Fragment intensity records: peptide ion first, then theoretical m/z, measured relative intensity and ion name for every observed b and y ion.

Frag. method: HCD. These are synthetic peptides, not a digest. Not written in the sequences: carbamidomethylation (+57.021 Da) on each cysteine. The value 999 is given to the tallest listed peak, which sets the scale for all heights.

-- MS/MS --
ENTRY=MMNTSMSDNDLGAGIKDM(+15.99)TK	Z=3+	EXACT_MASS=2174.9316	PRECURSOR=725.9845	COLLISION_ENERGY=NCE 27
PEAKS
- [147.113,67] y1+
- [248.160,33] y2+
- [263.088,389] b2+
- [377.131,189] b3+
- [395.196,78] y3+
- [440.234,33] y8++
- [468.745,44] y9++
- [478.179,100] b4+
- [510.223,67] y4+
- [525.287,111] y10++
- [565.211,33] b5+
- [638.318,89] y5+
- [639.822,122] y12++
- [697.335,455] y13++
- [740.851,544] y14++
- [806.371,621] y15++
- [808.423,100] y7+
- [849.887,977] y16++
- [900.411,544] y17++
- [936.482,111] y9+
- [957.433,999] y18++
- [1022.953,200] y19++
- [1049.566,78] y10+

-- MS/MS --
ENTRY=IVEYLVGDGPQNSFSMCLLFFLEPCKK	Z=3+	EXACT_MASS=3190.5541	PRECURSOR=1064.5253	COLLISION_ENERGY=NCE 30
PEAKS
- [147.113,30] y1+
- [213.160,440] b2+
- [275.208,60] y2+
- [342.202,519] b3+
- [435.238,20] y3+
- [505.266,579] b4+
- [532.291,999] y4+
- [618.350,360] b5+
- [661.334,240] y5+
- [717.418,130] b6+
- [774.418,200] y6+
- [889.467,30] b8+
- [921.486,350] y7+
- [1010.988,40] y16++
- [1068.555,350] y8+
- [1123.544,190] y18++
- [1152.055,460] y19++
- [1181.639,170] y9+
- [1238.079,490] y21++
- [1287.613,380] y22++
- [1294.723,70] y10+
- [1344.155,120] y23++
- [1425.687,80] y24++
- [1454.753,110] y11+
- [1585.794,40] y12+
- [1672.826,70] y13+

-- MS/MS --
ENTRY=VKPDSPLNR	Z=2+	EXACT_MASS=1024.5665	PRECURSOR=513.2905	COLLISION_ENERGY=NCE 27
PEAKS
- [228.171,290] b2+
- [399.709,500] y7++
- [463.756,130] y8++
- [499.299,30] y4+
- [586.331,160] y5+
- [701.358,30] y6+
- [798.410,999] y7+

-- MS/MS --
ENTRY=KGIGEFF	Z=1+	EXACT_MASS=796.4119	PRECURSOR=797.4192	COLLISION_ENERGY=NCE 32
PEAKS
- [166.086,100] y1+
- [186.124,140] b2+
- [299.208,669] b3+
- [313.155,460] y2+
- [356.229,300] b4+
- [485.272,999] b5+
- [499.219,40] y4+
- [612.303,80] y5+
- [632.340,759] b6+
- [669.324,120] y6+

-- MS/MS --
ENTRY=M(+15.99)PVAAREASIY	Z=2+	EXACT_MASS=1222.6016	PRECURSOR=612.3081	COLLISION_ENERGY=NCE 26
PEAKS
- [182.081,859] y1+
- [245.095,410] b2+
- [295.165,290] y2+
- [344.164,480] b3+
- [382.197,50] y3+
- [386.195,20] b7++
- [415.201,150] b4+
- [421.713,130] b8++
- [453.234,20] y4+
- [465.229,999] b9++
- [486.238,40] b5+
- [490.264,50] y9++
- [521.771,500] b10++
- [538.790,190] y10++
- [642.339,30] b6+
- [738.378,100] y6+
- [771.382,40] b7+
- [809.415,400] y7+
- [842.419,200] b8+
- [880.452,969] y8+
- [929.451,829] b9+
- [979.521,509] y9+
- [1042.535,430] b10+
- [1076.573,320] y10+

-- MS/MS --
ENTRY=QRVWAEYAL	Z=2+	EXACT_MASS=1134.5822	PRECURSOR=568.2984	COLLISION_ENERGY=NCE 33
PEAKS
- [132.102,210] y1+
- [203.139,200] y2+
- [285.167,30] b2+
- [321.180,30] b5++
- [366.202,20] y3+
- [384.235,30] b3+
- [385.701,70] b6++
- [467.233,30] b7++
- [570.315,70] b4+
- [641.352,150] b5+
- [770.394,999] b6+
- [933.458,360] b7+
- [1004.495,140] b8+

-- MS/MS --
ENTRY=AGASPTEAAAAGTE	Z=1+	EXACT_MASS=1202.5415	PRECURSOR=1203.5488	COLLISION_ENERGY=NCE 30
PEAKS
- [287.135,140] b4+
- [384.188,160] b5+
- [485.235,100] b6+
- [590.278,120] y7+
- [614.278,400] b7+
- [685.315,799] b8+
- [756.352,999] b9+
- [827.389,470] b10+
- [917.421,450] y10+
- [1004.453,90] y11+

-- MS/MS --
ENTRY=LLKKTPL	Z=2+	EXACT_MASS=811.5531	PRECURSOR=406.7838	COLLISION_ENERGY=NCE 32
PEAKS
- [132.102,50] y1+
- [227.175,130] b2+
- [229.155,999] y2+
- [242.186,150] b4++
- [292.710,30] b5++
- [293.700,60] y5++
- [330.202,380] y3+
- [341.237,80] b6++
- [350.242,360] y6++
- [458.297,210] y4+
- [483.365,60] b4+
- [584.413,160] b5+
- [586.392,829] y5+
- [681.466,50] b6+
- [699.476,270] y6+

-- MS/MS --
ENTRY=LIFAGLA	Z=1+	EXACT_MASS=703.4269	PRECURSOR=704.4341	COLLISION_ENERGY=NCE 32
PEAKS
- [203.139,300] y2+
- [227.175,729] b2+
- [260.160,160] y3+
- [374.244,639] b3+
- [445.281,280] b4+
- [478.266,300] y5+
- [502.302,999] b5+
- [615.386,310] b6+